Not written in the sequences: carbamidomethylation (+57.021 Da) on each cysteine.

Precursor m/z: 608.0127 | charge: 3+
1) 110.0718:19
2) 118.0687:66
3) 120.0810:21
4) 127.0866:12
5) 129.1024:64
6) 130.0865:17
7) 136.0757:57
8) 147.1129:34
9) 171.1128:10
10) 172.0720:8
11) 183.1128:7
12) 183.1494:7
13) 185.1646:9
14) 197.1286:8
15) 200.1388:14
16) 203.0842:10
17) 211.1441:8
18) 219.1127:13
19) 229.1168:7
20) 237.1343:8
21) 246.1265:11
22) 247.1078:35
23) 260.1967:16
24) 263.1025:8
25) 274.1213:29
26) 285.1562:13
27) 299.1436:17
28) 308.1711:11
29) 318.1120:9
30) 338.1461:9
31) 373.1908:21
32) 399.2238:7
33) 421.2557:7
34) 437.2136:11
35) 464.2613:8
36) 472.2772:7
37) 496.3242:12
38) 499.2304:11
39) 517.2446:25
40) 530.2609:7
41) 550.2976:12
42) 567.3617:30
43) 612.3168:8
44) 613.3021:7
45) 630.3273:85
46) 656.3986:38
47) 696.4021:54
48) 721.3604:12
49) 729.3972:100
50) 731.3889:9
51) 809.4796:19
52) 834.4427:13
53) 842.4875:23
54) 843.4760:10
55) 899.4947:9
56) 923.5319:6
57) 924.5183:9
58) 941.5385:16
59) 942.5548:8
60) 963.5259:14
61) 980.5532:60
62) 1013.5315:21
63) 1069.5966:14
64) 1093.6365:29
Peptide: KAMADLVLGNLEAHVLK
ID confidence: very strong, 99%
Modifications: none
Molecular formula: C81H140N22O23S
Theoretical neutral mass: 1821.0182 Da
Mass error: -1.1 ppm
Intensity explained: 61%
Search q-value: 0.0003
From protein: Uncharacterized protein (LOC100831724, A0A0Q3IBX7)
Protein's organism: Brachypodium distachyon
Observed mass: 1821.016 Da
Order taken from the database: K1-A2, M3-D5, N10-L11, H14-V15
Labelled peaks: 147.1129 -> y1 | 260.1967 -> y2 | 496.3242 -> y4 | 567.3617 -> y5 | 696.4021 -> y6 | 923.5319 -> y8 | 980.5532 -> y9 | 1093.6365 -> y10 | 200.1388 -> b2 | 517.2446 -> b5 | 630.3273 -> b6 | 729.3972 -> b7 | 842.4875 -> b8 | 899.4947 -> b9 | 129.1024 -> y1-18 | 130.0865 -> y1-17 | 963.5259 -> y9-17 | 183.1128 -> b2-17 | 499.2304 -> b5-18 | 612.3168 -> b6-18 | 613.3021 -> b6-17 | 171.1128 -> int. LG | 172.0720 -> int. GN | 203.0842 -> int. AM | 229.1168 -> int. DL | 237.1343 -> int. HV | 274.1213 -> int. AMA | 285.1562 -> int. LGN | 308.1711 -> int. AHV | 318.1120 -> int. MAD | 338.1461 -> int. EAH | 399.2238 -> int. ADLV | 421.2557 -> int. AHVL | 437.2136 -> int. EAHV | 110.0718 -> immonium H

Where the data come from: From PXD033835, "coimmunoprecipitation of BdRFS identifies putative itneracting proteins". Sample origin: Brachypodium distachyon. Sample conditions: material: leaf; health: healthy; extract: co-immunoprecipitation eluate, in-gel trypsin digest. Cleavage enzyme: trypsin. Data were collected on Q Exactive HF. Multiply charged fragments may be listed at their singly charged m/z, since the data were charge-deconvoluted.